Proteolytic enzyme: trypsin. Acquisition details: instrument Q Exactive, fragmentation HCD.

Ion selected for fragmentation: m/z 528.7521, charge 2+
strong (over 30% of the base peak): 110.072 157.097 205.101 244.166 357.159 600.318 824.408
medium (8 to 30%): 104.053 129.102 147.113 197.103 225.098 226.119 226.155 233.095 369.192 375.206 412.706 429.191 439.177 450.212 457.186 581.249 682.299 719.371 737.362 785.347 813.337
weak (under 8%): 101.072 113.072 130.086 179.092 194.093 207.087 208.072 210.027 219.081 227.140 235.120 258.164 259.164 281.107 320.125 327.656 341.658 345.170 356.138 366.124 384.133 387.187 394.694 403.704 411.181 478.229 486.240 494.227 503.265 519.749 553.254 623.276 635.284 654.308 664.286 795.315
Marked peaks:
m/z 147.11: y1
m/z 244.17: y2
m/z 375.21: y3
m/z 503.27: y4
m/z 600.32: y5
m/z 369.19: y6++
m/z 824.41: y7
m/z 412.71: y7++
m/z 478.23: y8++
m/z 233.10: b2
m/z 320.13: b3
m/z 457.19: b4
m/z 682.30: b6
m/z 813.34: b7
m/z 129.10: y1-H2O
m/z 130.09: y1-NH3
m/z 226.16: y2-H2O
m/z 227.14: y2-NH3
m/z 486.24: y4-NH3
m/z 403.70: y7-H2O++
m/z 439.18: b4-H2O
m/z 664.29: b6-H2O
m/z 205.10: a2
m/z 429.19: a4
m/z 785.35: a7
m/z 519.75: precursor-H2O++
m/z 197.10: int SH-CO
m/z 207.09: int SH-H2O
m/z 219.08: int MS
m/z 225.10: int SH
m/z 226.12: int PQ
m/z 235.12: int HP
m/z 356.14: int MSH
m/z 357.16: int PQM
m/z 450.21: int SHPQ
m/z 101.07: immonium Q
m/z 104.05: immonium M
m/z 110.07: immonium H
Assignment: TMSHPQMPK (99%)
Theoretical neutral mass: 1055.4892 Da
Precursor error: +0.4 ppm
Observed mass: 1055.490 Da
Residues whose order the peaks leave open: none